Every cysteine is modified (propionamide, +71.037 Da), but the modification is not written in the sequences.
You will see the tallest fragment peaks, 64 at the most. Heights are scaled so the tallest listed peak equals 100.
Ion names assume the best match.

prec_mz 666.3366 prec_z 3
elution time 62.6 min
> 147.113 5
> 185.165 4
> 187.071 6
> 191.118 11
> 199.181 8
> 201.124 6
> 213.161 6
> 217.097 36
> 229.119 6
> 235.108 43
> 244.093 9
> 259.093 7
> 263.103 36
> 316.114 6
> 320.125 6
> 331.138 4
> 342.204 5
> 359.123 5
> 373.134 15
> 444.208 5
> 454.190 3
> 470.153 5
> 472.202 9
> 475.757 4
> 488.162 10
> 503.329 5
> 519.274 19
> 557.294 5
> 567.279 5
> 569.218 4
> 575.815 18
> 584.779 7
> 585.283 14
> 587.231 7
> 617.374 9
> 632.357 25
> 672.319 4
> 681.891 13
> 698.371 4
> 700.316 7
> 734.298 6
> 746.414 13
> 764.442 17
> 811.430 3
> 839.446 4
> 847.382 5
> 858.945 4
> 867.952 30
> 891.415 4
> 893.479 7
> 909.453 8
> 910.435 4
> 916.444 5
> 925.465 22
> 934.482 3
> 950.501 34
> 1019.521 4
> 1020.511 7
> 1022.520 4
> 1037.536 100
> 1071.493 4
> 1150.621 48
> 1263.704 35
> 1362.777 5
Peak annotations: y1+ (147.113) | y4+ (503.329) | y5+ (617.374) | y6+ (764.442) | y7+ (893.479) | y8+ (950.501) | y8++ (475.757) | y9+ (1037.536) | y9++ (519.274) | y10+ (1150.621) | y10++ (575.815) | y11+ (1263.704) | y11++ (632.357) | y12+ (1362.777) | y12++ (681.891) | y13++ (746.414) | y15++ (839.446) | y16++ (867.952) | y17++ (925.465) | b2+ (263.103) | b3+ (320.125) | b7+ (734.298) | b8+ (847.382) | y9-H2O+ (1019.521) | y9-NH3+ (1020.511) | y16-H2O++ (858.945) | a2+ (235.108) | int. VL-CO (185.165) | int. GE (187.071) | int. IS (201.124) | int. VL (213.161) | int. EV (229.119) | int. GGE (244.093) | int. EE (259.093) | int. GEE (316.114) | int. EVL (342.204) | int. DGGE (359.123) | int. GGEE (373.134)
Best hit: FDGGEEVLISGEFNSLRK (firm)
PTMs: none
Elemental formula: C88H137N23O30
Calculated mass: 1995.9902 Da
Intensity explained: 76%
Bonds covered: 14 of 17
From protein: 2,4-dienoyl-CoA reductase [(3E)-enoyl-CoA-producing], mitochondrial (DECR1, A0A3Q1LNW7)

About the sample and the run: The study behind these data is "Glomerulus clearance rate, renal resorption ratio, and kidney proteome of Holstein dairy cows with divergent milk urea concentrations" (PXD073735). Sample species: Bos taurus. Proteins were cut into peptides with trypsin. Spectra from Q Exactive HF.